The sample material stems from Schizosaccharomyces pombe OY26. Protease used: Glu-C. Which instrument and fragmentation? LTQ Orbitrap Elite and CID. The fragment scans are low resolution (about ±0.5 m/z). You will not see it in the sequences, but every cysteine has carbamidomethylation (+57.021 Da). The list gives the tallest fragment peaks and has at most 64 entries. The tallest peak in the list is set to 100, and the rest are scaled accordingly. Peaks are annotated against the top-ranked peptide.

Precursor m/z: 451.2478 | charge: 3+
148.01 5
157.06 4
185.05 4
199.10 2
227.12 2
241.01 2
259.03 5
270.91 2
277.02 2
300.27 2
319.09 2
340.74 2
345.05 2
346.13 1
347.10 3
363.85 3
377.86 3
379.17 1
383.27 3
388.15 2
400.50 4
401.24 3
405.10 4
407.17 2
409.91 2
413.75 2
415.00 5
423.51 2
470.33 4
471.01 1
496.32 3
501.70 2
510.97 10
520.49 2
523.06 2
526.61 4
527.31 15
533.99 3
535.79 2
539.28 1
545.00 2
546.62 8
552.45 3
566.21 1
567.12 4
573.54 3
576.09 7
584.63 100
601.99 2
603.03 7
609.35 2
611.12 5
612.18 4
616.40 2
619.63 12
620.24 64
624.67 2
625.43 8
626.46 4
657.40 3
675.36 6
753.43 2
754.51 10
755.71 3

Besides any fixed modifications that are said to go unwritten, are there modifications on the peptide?
Modifications to report: none.

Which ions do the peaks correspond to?
148.01 y1 +E; 405.10 y3 +EK; 340.74 y5²⁺ +KF; 470.33 y7²⁺ +MK; 584.63 y9²⁺ +DL; 620.24 y10²⁺ +A; 185.05 b2 +LA; 157.06 a2

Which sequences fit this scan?
LADLMKKFEKE - 0.99